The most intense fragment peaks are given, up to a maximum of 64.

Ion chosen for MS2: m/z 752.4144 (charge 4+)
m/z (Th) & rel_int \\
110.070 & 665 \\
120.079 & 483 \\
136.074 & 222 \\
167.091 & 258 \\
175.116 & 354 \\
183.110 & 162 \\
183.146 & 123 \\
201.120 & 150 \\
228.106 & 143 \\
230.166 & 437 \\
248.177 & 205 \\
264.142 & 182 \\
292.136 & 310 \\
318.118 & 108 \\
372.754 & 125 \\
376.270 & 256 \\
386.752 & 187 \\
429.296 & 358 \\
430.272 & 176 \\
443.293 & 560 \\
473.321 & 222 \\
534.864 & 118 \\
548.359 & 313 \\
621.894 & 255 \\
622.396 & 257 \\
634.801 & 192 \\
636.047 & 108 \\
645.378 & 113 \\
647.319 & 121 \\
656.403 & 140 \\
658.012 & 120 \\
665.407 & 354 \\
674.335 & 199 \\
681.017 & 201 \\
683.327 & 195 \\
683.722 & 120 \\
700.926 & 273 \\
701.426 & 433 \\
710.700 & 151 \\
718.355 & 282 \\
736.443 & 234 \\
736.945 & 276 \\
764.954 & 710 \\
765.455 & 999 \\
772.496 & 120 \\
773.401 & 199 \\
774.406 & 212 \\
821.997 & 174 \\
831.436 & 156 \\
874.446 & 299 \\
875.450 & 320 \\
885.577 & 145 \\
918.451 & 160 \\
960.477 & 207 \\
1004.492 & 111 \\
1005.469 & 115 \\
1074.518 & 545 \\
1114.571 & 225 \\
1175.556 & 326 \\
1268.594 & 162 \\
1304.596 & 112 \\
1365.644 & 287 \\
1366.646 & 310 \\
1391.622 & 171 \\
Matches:
* [+229.1629]-GQK[+229.1629]IPIFSAAGLPH[+57.0215]NEIAAQIC[+57.0215]R | 0.90
PTMs: a TMT 6/10/11-plex tag on the N-terminus, a TMT 6/10/11-plex tag on K3, carbamidomethylation on H14 and carbamidomethylation on C22
Theoretical neutral mass: 3005.6639 Da
Error: -11.8 ppm
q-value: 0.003
Fragment annotation: b11++ 13C = 765.46, b11++ = 764.95, imm(H) = 110.07, b4++ = 443.29, y9+ = 1074.52, imm(F) = 120.08, intact tag = 230.17, b9++ 13C = 701.43, y1+ = 175.12, b8++ = 665.41, b6++ = 548.36, y11+ 13C = 1366.65, internal-PH[+57.0215] = 292.14, y11+ = 1365.64, y6+ = 718.36, b10++ 13C = 736.95, b9++ = 700.93, b7++ 13C = 622.40, b7++ = 621.89, b10++ = 736.44, y8+ = 960.48, y11++ = 683.33, y10++ = 634.80, b3++ = 386.75, internal-PH[+57.0215]-CO = 264.14, y10+ = 1268.59, y7+ = 831.44, b4+ = 885.58, b8-H2O++ = 656.40, y5+ = 647.32, b3+ = 772.50, y18-NH3++ = 1004.49, y2-NH3+ = 318.12

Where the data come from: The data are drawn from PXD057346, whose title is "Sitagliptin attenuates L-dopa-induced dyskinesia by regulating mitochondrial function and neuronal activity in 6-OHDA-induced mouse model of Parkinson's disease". Species: Mus musculus. Experimental condition: run type: fraction series; material: striatum; mixed conditions: vehicle + L-dopa and sitagliptin + L-dopa; fraction: fraction 03. Proteins were cut into peptides with trypsin. Fragment spectra were generated by HCD and measured on Orbitrap Exploris 240.